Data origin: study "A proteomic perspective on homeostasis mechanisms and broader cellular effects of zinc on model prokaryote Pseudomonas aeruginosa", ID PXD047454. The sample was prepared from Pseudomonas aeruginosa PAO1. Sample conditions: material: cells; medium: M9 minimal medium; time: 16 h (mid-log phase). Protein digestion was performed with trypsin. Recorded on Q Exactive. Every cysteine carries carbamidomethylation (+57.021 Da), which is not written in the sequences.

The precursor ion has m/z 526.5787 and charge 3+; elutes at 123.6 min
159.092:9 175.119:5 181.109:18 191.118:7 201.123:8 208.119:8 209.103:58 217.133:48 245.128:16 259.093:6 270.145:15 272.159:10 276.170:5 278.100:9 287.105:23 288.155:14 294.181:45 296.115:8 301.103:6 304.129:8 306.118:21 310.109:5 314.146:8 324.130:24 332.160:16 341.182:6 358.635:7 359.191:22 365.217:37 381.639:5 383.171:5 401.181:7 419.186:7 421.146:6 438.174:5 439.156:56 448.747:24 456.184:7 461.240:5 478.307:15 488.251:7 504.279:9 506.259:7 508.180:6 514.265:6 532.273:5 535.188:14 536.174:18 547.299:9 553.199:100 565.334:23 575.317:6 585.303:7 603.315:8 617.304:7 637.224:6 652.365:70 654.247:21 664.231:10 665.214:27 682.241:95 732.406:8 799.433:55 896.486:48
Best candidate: HADDNEPFSSLAFK
Posterior probability: 0.99
PTMs: none | Elemental formula: C70H100N18O24 | Share of listed intensity explained: 80% | Bond coverage: 10 of 13 | Species: Pseudomonas aeruginosa | Residues whose order the peaks leave open: H1-A2, S10-L11, F13-K14
Marked peaks: a2 = 181.109 | int(SL) = 201.123 | b2 = 209.103 | int(PF-CO) = 217.133 | int(PF) = 245.128 | int(SSL-H2O) = 270.145 | int(SLA) = 272.159 | y2-H2O = 276.170 | int(SSL) = 288.155 | y2 = 294.181 | b3-H2O = 306.118 | int(PFS-H2O) = 314.146 | b3 = 324.130 | int(PFS) = 332.160 | int(SSLA) = 359.191 | y3 = 365.217 | b7-NH3(2+) = 381.639 | b4-H2O = 421.146 | b4 = 439.156 | y8(2+) = 448.747 | int(PFSSL) = 532.273 | b5-H2O = 535.188 | b5-NH3 = 536.174 | b5 = 553.199 | y5 = 565.334 | int(PFSSLA) = 603.315 | y6 = 652.365 | a6 = 654.247 | b6-H2O = 664.231 | b6-NH3 = 665.214 | b6 = 682.241 | y7 = 799.433 | y8 = 896.486